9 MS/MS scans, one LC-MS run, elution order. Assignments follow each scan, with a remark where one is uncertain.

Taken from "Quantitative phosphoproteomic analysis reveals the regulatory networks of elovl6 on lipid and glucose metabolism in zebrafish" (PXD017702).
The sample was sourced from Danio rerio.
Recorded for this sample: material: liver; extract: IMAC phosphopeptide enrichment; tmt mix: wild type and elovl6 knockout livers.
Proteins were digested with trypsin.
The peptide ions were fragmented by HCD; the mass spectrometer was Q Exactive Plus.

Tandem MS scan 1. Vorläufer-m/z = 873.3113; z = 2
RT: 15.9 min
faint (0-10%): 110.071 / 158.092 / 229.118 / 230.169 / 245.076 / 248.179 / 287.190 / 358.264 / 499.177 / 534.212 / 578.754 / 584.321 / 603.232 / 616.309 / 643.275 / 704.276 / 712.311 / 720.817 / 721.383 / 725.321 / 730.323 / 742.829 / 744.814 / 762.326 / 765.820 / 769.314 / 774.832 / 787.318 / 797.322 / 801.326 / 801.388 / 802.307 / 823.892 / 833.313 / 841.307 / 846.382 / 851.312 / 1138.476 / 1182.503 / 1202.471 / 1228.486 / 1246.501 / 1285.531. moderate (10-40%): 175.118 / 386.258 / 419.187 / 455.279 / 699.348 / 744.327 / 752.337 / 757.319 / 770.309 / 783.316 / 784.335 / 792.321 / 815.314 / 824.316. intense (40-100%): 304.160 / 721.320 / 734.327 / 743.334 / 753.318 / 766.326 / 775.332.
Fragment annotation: y1-NH3+ = 158.092; y1+ = 175.118; cleaved tag = 230.169; b1+ = 287.190; y2+ = 304.160; a2+ = 358.264; b2+ = 386.258; y3+ = 419.187; b3-H3PO4+ = 455.279; y4+ = 534.212; b4-H3PO4+ = 584.321; y5-H3PO4+ = 603.232; b5-H3PO4+ = 699.348; y6-H3PO4+ = 704.276; b5+ = 797.322; prec-H3PO4++ = 824.316; prec-CH4SO++ = 841.307; b6-H3PO4+ = 846.382; y7-H3PO4+ = 851.312
Top hit: [+229.1629]-GVS[+79.9663]EDM[+15.9949]TS[+79.9663]DDER
Reliability: 90%
Not ruled out: [+229.1629]-GVS[+79.9663]EDM[+15.9949]T[+79.9663]SDDER - 5%
Positional isomers that this scan does not fully resolve.
Cleavages seen: 7 of 11

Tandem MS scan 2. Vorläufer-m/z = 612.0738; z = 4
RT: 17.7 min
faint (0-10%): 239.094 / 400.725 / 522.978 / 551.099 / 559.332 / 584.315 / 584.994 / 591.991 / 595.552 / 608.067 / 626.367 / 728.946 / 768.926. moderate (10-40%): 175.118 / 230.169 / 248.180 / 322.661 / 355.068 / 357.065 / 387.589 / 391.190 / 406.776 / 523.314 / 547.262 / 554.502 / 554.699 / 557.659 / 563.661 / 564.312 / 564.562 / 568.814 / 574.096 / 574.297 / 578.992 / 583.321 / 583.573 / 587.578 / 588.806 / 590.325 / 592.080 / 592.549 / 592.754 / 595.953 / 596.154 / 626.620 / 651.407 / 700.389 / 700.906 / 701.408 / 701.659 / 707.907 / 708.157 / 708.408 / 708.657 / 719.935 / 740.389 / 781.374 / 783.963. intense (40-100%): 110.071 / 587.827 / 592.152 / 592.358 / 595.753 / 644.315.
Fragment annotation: imm. H = 110.071; y1+ = 175.118; cleaved tag = 230.169; y6++ = 322.661; y7++ = 391.190; b3-H3PO4++ = 406.776; y5+ = 547.262; prec-H3PO4++++ = 587.578; prec-H3PO4++++ iso1 = 587.827; y6+ = 644.315; b7-H3PO4++ = 651.407; b7++ = 700.389; b8-H3PO4++ = 719.935; b8++ = 768.926; y7+ = 781.374; b9-H3PO4++ = 783.963
Top hit: [+229.1629]-RK[+229.1629]S[+79.9663]LYVNHQHPSGPMR
Reliability: 90%
Cleavages seen: 6 of 15

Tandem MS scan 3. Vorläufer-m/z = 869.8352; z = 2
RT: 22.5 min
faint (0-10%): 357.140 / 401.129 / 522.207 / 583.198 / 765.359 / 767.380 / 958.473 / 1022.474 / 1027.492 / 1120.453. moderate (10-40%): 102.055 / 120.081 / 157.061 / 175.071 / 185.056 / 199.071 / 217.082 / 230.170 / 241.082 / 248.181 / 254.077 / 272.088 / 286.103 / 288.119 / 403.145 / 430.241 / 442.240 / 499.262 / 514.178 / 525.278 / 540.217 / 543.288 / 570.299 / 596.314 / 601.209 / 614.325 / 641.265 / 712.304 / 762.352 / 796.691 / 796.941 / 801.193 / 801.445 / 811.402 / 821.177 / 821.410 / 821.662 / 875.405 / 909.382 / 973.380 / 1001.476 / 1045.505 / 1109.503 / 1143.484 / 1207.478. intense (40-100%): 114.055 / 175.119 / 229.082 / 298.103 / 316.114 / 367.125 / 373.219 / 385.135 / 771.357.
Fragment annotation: imm. E = 102.055; b1+ = 114.055; imm. F = 120.081; int. SS-H2O = 157.061; int. SS = 175.071; y1+ = 175.119; int. SE-H2O = 199.071; int. SE = 217.082; b2+ = 229.082; a3+ = 288.119; b3-H2O+ = 298.103; b3+ = 316.114; y3+ = 373.219; b4-H2O+ = 385.135; b4+ = 403.145; y4-H3PO4+ = 442.240; b5-H2O+ = 514.178; y4-H2O+ = 522.207; y4+ = 540.217; y5-H3PO4+ = 543.288; b6-H2O+ = 601.209; y6-H3PO4+ = 614.325; y5+ = 641.265; y6+ = 712.304; y8-H3PO4+ = 875.405; y8-CH4SO+ = 909.382; y8+ = 973.380; y9-H3PO4+ = 1022.474; y10-H3PO4+ = 1109.503; y9+ = 1120.453; y10-CH4SO+ = 1143.484; y10+ = 1207.478
Top hit: [+42.0106]-ADSSESFNM[+15.9949]ATS[+79.9663]PTR
Reliability: 98%
Cleavages seen: 12 of 14

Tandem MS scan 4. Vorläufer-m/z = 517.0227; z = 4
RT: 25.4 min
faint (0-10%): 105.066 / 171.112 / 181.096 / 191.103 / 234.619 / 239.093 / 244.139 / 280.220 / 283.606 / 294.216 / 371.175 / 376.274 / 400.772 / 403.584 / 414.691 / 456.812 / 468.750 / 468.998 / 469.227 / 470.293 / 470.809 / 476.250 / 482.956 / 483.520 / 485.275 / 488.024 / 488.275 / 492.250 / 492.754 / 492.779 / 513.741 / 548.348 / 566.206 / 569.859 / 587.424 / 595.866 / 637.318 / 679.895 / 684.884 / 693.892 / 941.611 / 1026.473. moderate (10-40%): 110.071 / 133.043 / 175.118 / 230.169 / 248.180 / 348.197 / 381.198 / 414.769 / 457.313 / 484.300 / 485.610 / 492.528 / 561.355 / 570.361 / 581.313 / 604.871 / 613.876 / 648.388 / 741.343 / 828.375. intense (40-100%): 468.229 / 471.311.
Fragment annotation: imm. H = 110.071; imm. C(cam) = 133.043; int. GL = 171.112; y1+ = 175.118; y3-H3PO4++ = 191.103; cleaved tag = 230.169; y4-H3PO4++ = 234.619; y2-H3PO4+ = 244.139; y4++ = 283.606; b1++ = 294.216; y6-H3PO4++ = 371.175; y3-H3PO4+ = 381.198; y7-H3PO4++ = 414.691; b4++ = 414.769; y4-H3PO4+ = 468.229; b5++ = 471.311; prec-H3PO4++++ = 492.528; prec-H3PO4++++ iso1 = 492.779; y9-H3PO4++ = 513.741; b7-H2O++ = 561.355; y4+ = 566.206; b7++ = 570.361; y5-H3PO4+ = 581.313; b1+ = 587.424; b8-H2O++ = 604.871; b8++ = 613.876; b9-H2O++ = 684.884; b9++ = 693.892; y6-H3PO4+ = 741.343; y7-H3PO4+ = 828.375; b5+ = 941.611; y9-H3PO4+ = 1026.473
Top hit: [+229.1629]-K[+229.1629]PSGLPTSC[+57.0215]LSHS[+79.9663]R
Reliability: 99%
Cleavages seen: 8 of 13

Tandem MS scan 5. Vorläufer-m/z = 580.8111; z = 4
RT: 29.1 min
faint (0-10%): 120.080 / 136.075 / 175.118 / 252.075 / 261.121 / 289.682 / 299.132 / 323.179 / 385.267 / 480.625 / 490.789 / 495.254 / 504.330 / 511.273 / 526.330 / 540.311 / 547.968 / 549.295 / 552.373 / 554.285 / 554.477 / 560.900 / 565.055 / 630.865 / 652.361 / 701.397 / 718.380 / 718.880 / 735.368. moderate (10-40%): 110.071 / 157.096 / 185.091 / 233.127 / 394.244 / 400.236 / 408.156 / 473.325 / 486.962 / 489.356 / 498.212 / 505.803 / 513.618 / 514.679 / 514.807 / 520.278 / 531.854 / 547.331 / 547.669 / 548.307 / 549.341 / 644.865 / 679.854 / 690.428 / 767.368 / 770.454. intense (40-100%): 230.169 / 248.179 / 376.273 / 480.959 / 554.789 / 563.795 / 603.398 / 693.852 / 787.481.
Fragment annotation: imm. Y = 136.075; int. PS-CO = 157.096; int. PS = 185.091; cleaved tag = 230.169; int. PY-CO = 233.127; int. PY = 261.121; int. PSN = 299.132; y1+ = 376.273; y5++ = 394.244; b2-H3PO4+ = 400.236; int. PYM[+15.9949] = 408.156; y2+ = 489.356; b2+ = 498.212; b5-H2O++ = 511.273; b6-H3PO4++ = 514.807; b5++ = 520.278; y7++ = 549.295; b6-H2O++ = 554.789; b6++ = 563.795; y3+ = 603.398; b8-H3PO4++ = 644.865; y4+ = 690.428; b8++ = 693.852; b9-H3PO4++ = 718.380; b9-H3PO4++ iso1 = 718.880; b9++ = 767.368; y5-NH3+ = 770.454; y5+ = 787.481
Top hit: [+229.1629]-TS[+79.9663]PSK[+229.1629]SPYM[+15.9949]PSNIK[+229.1629]
Reliability: 70%
Not ruled out: [+229.1629]-T[+79.9663]SPSK[+229.1629]SPYM[+15.9949]PSNIK[+229.1629] - 25%
Positional isomers that this scan does not fully resolve.

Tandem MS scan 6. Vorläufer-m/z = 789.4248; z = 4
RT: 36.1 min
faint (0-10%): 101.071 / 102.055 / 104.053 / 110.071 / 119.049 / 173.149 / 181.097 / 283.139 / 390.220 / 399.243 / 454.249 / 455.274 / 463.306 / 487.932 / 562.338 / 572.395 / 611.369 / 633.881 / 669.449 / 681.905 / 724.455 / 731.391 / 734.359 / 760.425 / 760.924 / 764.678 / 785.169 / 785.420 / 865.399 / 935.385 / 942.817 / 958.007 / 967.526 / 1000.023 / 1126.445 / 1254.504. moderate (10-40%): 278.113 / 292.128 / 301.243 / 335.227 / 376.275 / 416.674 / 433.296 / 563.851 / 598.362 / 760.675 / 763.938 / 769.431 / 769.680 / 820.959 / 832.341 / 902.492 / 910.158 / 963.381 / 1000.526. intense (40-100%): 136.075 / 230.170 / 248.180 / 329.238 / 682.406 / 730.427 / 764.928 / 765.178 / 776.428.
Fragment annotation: imm. Q = 101.071; imm. E = 102.055; imm. Y = 136.075; cleaved tag = 230.170; int. PGQ = 283.139; a1+ = 301.243; b1+ = 329.238; y1+ = 376.275; y2+ = 433.296; y3+ = 562.338; b4+ = 611.369; b5+ = 724.455; y5+ = 730.427; prec-H3PO4++++ = 764.928; prec-H3PO4++++ iso1 = 765.178; prec-NH3++++ = 785.169; prec-NH3++++ iso1 = 785.420; y21+++ = 942.817
Top hit: [+229.1629]-VPGQLYNETEVK[+229.1629]VERGS[+79.9663]PAEGK[+229.1629]
Reliability: 55%
Not ruled out: [+229.1629]-VPGQLY[+79.9663]NETEVK[+229.1629]VERGSPAEGK[+229.1629] - 25%; [+229.1629]-VPGQLYNET[+79.9663]EVK[+229.1629]VERGSPAEGK[+229.1629] - 5%
Positional isomers that this scan does not fully resolve.

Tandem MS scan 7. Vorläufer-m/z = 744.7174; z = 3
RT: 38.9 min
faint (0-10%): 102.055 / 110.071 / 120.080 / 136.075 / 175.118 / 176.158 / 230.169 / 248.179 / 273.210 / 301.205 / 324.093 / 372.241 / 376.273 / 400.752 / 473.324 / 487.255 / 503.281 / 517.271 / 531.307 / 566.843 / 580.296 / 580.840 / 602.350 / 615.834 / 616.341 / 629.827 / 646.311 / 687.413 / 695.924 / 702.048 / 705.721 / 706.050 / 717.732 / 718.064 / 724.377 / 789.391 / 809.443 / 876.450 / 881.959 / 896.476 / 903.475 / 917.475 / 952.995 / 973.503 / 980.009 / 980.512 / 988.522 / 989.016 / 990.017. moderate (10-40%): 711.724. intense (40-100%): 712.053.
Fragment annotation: imm. E = 102.055; y1+ = 175.118; cleaved tag = 230.169; a1+ = 273.210; b1+ = 301.205; b2+ = 372.241; b3+ = 503.281; y5-H3PO4+ = 517.271; b4+ = 602.350; y9-H3PO4++ = 616.341; y6-H3PO4+ = 646.311; b9++ = 687.413; prec-H3PO4+++ = 712.053; b11++ = 809.443; y14-H3PO4++ = 881.959; b13++ = 896.476; b7+ = 903.475; y15-H3PO4++ = 917.475; b15-H3PO4++ = 980.512
Top hit: [+229.1629]-AAMVVSDLK[+229.1629]DESSVS[+79.9663]R
Reliability: 55%
Not ruled out: [+229.1629]-AAMVVSDLK[+229.1629]DESS[+79.9663]VSR - 20%; [+229.1629]-AAMVVSDLK[+229.1629]DES[+79.9663]SVSR - 20%
Positional isomers that this scan does not fully resolve.

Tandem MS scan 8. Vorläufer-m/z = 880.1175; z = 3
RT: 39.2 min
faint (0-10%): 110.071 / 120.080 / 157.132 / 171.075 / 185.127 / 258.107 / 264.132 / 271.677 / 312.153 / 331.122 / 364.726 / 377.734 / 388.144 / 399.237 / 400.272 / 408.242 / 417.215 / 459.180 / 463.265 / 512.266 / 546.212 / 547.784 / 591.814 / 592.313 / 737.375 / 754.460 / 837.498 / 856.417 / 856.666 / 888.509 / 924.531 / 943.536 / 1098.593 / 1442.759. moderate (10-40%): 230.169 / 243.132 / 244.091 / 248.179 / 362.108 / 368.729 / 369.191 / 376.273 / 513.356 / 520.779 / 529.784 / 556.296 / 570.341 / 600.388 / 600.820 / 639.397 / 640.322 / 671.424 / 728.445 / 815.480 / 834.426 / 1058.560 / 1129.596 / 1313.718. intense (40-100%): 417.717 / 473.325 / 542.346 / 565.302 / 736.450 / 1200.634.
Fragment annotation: int. AI-CO = 157.132; int. AI = 185.127; cleaved tag = 230.169; int. IE = 243.132; int. QD = 244.091; int. DAA = 258.107; y3-H3PO4++ = 271.677; y3-NH3++ = 312.153; int. SQD = 331.122; int. PPS[+79.9663] = 362.108; y5-H3PO4++ = 368.729; y4++ = 369.191; y1+ = 376.273; int. GSQD = 388.144; b2+ = 400.272; y5++ = 417.717; y2+ = 473.325; b3+ = 513.356; y3-H3PO4+ = 542.346; b4+ = 600.388; y4-H3PO4+ = 639.397; y3+ = 640.322; b5+ = 671.424; b6+ = 728.445; y5-H3PO4+ = 736.450; y4+ = 737.375; b7+ = 815.480; y5+ = 834.426; y6-H3PO4+ = 837.498; y7-H3PO4+ = 924.531; b8+ = 943.536; b9+ = 1058.560; y9-H3PO4+ = 1098.593; b10+ = 1129.596; b11+ = 1200.634; b12+ = 1313.718; b13+ = 1442.759
Top hit: [+229.1629]-GLLSAGSQDAAIESSSTPPS[+79.9663]PK[+229.1629]
Reliability: 99%
Cleavages seen: 17 of 21

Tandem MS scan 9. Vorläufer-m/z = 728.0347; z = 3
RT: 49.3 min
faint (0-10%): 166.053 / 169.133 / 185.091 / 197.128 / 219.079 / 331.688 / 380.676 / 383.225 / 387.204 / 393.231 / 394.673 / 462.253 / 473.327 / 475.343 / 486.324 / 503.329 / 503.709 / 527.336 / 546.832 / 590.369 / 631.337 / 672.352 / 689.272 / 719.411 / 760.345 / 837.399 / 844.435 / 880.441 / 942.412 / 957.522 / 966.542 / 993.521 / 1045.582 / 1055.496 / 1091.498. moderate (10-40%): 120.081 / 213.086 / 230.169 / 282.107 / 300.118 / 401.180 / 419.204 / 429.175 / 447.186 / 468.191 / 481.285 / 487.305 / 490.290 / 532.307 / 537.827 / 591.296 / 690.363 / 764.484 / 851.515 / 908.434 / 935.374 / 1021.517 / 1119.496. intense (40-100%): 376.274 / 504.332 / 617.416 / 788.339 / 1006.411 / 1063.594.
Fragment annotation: imm. F = 120.081; int. PD-CO = 185.091; int. PD = 213.086; int. M[+15.9949]A = 219.079; cleaved tag = 230.169; int. PDS-H2O = 282.107; int. PDS = 300.118; y1+ = 376.274; b1+ = 393.231; int. EVM[+15.9949]A = 447.186; b2-H3PO4+ = 462.253; y2-H2O+ = 486.324; y2-NH3+ = 487.305; y2+ = 504.332; b3-H3PO4+ = 591.296; y3+ = 617.416; b3+ = 689.272; b4-H3PO4+ = 690.363; a4+ = 760.345; y4+ = 764.484; b4+ = 788.339; b5-H3PO4+ = 837.399; y5+ = 851.515; b6-H3PO4+ = 908.434; b5+ = 935.374; b6-CH4SO+ = 942.412; y6+ = 966.542; b6+ = 1006.411; b7-H3PO4+ = 1021.517; y7-H2O+ = 1045.582; b7-CH4SO+ = 1055.496; y7+ = 1063.594; a7+ = 1091.498; b7+ = 1119.496
Top hit: [+229.1629]-YS[+79.9663]EVM[+15.9949]ALPDSFIQK[+229.1629]
Reliability: 99%
Cleavages seen: 12 of 13